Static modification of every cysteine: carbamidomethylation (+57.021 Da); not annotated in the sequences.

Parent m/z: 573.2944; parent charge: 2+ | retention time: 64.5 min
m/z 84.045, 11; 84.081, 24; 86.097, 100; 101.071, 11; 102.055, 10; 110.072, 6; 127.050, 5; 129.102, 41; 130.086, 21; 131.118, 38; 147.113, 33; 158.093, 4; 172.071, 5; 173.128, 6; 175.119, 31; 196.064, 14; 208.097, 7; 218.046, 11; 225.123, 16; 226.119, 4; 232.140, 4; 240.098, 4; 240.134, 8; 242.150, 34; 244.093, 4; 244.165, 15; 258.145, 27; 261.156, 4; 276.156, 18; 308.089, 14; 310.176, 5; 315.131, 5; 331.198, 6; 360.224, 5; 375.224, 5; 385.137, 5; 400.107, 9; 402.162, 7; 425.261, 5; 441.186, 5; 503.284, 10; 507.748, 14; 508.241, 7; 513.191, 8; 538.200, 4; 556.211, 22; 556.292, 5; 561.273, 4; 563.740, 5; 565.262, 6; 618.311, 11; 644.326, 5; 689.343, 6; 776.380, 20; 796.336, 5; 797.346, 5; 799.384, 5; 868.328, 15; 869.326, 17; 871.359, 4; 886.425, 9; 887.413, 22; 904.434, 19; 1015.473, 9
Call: LQQSADQVEK, probability 99%
Mods: none; Molecular formula: C47H80N14O19; Precursor mass error: +1.6 ppm; Backbone bonds with an ion: 8 of 9; Residues whose order the peaks leave open: L1-Q2
Peaks accounted for: 84.045 is E-18 immonium; 84.081 is K-17 immonium; 86.097 is L/I immonium; 101.071 is Q immonium; 102.055 is E immonium; 129.102 is y1-18; 130.086 is y1-17; 147.113 is y1; 225.123 is b2-17; 242.150 is b2; 244.093 is internal DQ; 258.145 is y2-18; 276.156 is y2; 315.131 is internal ADQ; 375.224 is y3; 402.162 is internal QSAD; 503.284 is y4; 507.748 is y9-18^2; 508.241 is y9-17^2; 618.311 is y5; 689.343 is y6; 776.380 is y7; 886.425 is y8-18; 887.413 is y8-17; 904.434 is y8; 1015.473 is y9-17

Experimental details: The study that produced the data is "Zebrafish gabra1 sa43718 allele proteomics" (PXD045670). Material from Danio rerio was analysed. The sample: material: whole brain homogenate. Enzymatic digestion was performed using trypsin. Note that the instrument was Q Exactive.